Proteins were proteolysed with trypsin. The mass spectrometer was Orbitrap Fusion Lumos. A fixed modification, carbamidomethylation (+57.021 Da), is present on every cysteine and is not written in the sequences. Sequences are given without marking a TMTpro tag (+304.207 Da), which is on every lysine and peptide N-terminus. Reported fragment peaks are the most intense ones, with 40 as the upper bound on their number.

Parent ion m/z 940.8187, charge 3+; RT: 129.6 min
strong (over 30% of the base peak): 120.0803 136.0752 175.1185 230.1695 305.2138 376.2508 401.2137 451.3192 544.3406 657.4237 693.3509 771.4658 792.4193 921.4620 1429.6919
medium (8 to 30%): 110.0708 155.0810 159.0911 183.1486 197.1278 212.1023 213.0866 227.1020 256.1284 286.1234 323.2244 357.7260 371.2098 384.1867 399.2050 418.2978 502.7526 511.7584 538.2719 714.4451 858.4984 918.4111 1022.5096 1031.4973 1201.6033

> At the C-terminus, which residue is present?
Arginine, i.e. R.

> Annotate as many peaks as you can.
175.12 = y(1); 401.21 = y(3); 918.41 = y(7); 1031.50 = y(8); 1201.60 = y(10); 1429.69 = y(12); 376.25 = b(1); 544.34 = b(3); 657.42 = b(4); 714.45 = b(5); 771.47 = b(6); 858.50 = b(7); 384.19 = y(3)-NH3; 227.10 = int. EP; 286.12 = int. PMG; 371.21 = int. LWA; 399.21 = int. PMGL; 120.08 = immonium F; 159.09 = immonium W; 305.21 = intact tag

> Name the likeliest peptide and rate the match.
#1 APALGGSFSGLEPMGLLWAMEPER (0.99)